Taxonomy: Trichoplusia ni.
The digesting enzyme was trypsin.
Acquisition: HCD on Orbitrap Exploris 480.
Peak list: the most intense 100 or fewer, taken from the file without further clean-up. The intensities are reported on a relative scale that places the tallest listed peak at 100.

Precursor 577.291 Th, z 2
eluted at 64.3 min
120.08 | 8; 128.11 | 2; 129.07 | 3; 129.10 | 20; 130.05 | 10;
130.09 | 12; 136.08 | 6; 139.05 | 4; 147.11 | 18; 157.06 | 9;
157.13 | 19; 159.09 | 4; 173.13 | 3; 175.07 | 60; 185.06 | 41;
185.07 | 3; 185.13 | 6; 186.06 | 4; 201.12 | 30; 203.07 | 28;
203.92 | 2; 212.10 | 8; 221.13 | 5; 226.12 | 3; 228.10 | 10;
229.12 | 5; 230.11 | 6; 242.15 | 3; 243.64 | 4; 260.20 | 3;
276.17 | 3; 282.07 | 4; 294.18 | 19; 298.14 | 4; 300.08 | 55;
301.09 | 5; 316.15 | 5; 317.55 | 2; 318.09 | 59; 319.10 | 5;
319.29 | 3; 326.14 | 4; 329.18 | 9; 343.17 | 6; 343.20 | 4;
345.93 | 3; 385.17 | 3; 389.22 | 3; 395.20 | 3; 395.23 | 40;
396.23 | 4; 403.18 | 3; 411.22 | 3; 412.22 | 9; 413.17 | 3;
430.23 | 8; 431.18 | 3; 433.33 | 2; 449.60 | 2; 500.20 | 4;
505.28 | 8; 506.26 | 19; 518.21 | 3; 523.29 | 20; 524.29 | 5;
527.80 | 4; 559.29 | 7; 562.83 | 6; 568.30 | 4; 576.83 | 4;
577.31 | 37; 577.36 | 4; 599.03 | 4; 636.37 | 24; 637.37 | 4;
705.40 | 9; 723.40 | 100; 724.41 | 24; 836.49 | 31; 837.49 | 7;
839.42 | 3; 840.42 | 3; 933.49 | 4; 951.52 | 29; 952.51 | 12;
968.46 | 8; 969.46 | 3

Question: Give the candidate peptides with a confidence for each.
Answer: {"DSDLSIQTFK": "99%"}

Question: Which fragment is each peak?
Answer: 723.40: y(6), 175.07: a(2), 318.09: b(3), 300.08: b(3)-18, 185.06: b(2)-18, 395.23: y(3), 836.49: y(7), 201.12: internal LS, 951.52: y(8), 203.07: b(2), 724.41: y(6) 13C, 636.37: y(5), 129.10: y(1)-18, 523.29: y(4), 294.18: y(2), 506.26: y(4)-17, 147.11: y(1), 952.51: y(8) 13C, 130.09: y(1)-17, 329.18: internal SIQ, 705.40: y(6)-18, 505.28: y(4)-18, 120.08: F immonium, 212.10: internal QT-18, 430.23: internal SIQT, 837.49: y(7) 13C, 230.11: internal QT, 524.29: y(4) 13C, 229.12: internal DL, 319.10: b(3) 13C, 316.15: internal SDL, 301.09: b(3)-18 13C, 396.23: y(3) 13C, 186.06: b(2)-18 13C, 298.14: internal SDL-18, 343.20: internal IQT, 637.37: y(5) 13C, 500.20: b(5)-18, 403.18: a(4), 431.18: b(4), 276.17: y(2)-18, 242.15: internal IQ, 518.21: b(5), 173.13: internal LS-28, 413.17: b(4)-18

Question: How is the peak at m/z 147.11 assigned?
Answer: For m/z 147.11, the assignment is y(1): the last residue (K), charge 1+.

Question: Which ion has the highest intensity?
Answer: The peak at m/z 723.40 is assigned to y(6), which represents the last 6 residues (SIQTFK), charge 1+.

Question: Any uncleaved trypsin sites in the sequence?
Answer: No.

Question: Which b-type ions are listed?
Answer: b2, b3, b4 and b5.